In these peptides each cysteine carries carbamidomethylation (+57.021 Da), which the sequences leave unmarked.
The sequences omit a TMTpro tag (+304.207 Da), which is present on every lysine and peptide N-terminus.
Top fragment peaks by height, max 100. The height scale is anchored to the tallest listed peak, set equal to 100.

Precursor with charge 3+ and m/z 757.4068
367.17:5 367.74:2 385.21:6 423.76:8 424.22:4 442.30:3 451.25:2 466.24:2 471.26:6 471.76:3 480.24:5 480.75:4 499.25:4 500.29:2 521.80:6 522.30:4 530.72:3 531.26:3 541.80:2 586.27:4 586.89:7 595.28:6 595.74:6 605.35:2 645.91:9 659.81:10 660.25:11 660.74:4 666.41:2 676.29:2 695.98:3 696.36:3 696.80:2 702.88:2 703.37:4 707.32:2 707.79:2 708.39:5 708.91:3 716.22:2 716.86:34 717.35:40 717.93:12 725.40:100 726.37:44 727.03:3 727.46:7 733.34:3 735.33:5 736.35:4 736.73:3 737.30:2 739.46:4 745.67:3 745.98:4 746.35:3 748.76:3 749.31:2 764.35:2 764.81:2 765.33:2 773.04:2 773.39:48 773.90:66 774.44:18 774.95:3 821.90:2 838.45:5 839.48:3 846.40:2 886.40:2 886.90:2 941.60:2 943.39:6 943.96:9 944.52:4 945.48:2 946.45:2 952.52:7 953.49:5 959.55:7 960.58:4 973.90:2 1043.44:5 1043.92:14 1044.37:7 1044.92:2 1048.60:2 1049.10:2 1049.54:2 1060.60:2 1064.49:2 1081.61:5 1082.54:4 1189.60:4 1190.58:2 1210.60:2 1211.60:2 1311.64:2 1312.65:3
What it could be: {"HYQLLTEENIPENPLR": "secure, 99%"}
Modifications: only the fixed ones; Molecular formula: C95[13C]7H161N25[15N]2O31; Monoisotopic mass: 2269.2027 Da; Mass error: -1.8 ppm; Matched intensity: 49%; Bond coverage: 11 of 15; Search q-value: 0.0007; Taxon: Homo sapiens; Observed mass: 2269.199 Da
What each peak is: {"385.21": "y3", "423.76": "b4^2", "442.30": "b1", "499.25": "y4", "500.29": "y4+i", "660.25": "b8^2", "717.35": "b9^2", "725.40": "y6", "726.37": "y6+i", "733.34": "b3", "773.90": "b10^2", "838.45": "y7", "846.40": "b4", "943.96": "b13^2", "952.52": "y8", "953.49": "y8+i", "959.55": "b5", "960.58": "b5+i", "1081.61": "y9", "1082.54": "y9+i", "1189.60": "b7", "1190.58": "b7+i", "1210.60": "y10", "1211.60": "y10+i", "1311.64": "y11"}

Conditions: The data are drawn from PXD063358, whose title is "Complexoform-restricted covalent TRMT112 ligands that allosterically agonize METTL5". Sample: Homo sapiens. The protein sample was treated with trypsin for digestion. The fragments were produced by CID. Low-resolution MS/MS; allow 0.5 m/z on fragment masses.